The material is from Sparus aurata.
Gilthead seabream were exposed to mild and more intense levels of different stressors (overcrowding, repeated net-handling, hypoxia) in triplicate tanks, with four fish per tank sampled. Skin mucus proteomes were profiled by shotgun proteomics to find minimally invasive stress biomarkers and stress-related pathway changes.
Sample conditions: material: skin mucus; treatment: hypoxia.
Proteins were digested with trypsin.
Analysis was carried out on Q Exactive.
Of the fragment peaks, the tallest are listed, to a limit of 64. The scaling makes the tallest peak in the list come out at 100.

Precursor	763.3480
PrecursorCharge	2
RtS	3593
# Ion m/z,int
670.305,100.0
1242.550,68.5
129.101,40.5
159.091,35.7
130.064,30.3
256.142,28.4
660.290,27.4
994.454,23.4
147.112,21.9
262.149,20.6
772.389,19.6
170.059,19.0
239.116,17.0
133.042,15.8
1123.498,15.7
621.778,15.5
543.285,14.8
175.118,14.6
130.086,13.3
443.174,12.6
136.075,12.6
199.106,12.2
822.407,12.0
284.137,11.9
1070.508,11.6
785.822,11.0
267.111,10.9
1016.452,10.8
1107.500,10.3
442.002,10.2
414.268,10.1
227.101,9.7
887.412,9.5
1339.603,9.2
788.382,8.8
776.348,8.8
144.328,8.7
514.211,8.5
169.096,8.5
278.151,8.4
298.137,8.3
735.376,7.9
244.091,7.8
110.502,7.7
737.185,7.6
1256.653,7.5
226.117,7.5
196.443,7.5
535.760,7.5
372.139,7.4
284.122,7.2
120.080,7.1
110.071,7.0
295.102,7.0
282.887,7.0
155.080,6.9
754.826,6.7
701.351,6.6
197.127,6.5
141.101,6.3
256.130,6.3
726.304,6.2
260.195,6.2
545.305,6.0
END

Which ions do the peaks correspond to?
y1 +R = 175.12, y5 = 543.29, y7 +SA = 701.35, y8 +A = 772.39, y9 +D = 887.41, y10 +E = 1016.45, y12 +PE = 1242.55, y12++ = 621.78, y13 +P = 1339.60, y13++ = 670.31, b2 +WP = 284.14, a2 = 256.14, p-NH3++ = 754.83, internal APE = 298.14, imm(W) = 159.09

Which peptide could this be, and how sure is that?
WPPEEDASAPEAAR, confident, 99%

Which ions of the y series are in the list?
y1, y5, y7, y8, y9, y10, y12 and y13.